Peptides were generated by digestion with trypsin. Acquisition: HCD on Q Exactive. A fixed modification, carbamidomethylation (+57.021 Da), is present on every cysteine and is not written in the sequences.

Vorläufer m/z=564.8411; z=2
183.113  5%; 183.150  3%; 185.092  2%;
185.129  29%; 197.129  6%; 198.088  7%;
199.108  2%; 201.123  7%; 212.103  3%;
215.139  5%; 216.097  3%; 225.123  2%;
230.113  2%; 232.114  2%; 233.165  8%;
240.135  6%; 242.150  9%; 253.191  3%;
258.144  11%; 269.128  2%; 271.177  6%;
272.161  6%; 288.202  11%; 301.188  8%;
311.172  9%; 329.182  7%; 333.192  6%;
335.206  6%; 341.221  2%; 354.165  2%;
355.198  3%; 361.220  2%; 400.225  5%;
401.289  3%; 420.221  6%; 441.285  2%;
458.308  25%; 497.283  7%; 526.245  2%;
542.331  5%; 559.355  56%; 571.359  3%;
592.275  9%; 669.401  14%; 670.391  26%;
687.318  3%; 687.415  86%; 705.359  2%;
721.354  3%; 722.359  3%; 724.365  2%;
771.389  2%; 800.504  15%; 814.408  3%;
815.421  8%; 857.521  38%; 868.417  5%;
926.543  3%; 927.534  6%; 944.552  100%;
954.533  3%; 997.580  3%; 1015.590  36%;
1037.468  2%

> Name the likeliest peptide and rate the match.
LASGIQTGLLR
Match probability: 99%
Competing matches: n/a

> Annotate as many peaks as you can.
288.202: y2
401.289: y3
458.308: y4
559.355: y5
687.415: y6
800.504: y7
857.521: y8
944.552: y9
1015.590: y10
185.129: b2
272.161: b3
329.182: b4
271.177: y2-NH3
441.285: y4-NH3
542.331: y5-NH3
669.401: y6-H2O
670.391: y6-NH3
335.206: y6-H2O++
926.543: y9-H2O
927.534: y9-NH3
997.580: y10-H2O
311.172: b4-H2O
301.188: a4
198.088: ASG-H2O internal
212.103: QT-H2O internal
216.097: ASG internal
230.113: QT internal
240.135: SGI-H2O internal
242.150: IQ internal
258.144: SGI internal

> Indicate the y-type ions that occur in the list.
y2, y3, y4, y5, y6, y7, y8, y9 and y10.

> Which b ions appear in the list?
b2, b3 and b4.

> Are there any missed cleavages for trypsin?
Missed cleavages: none.

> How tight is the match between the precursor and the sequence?
The calculated m/z equals 564.8404; accordingly, the error equals +1.2 ppm.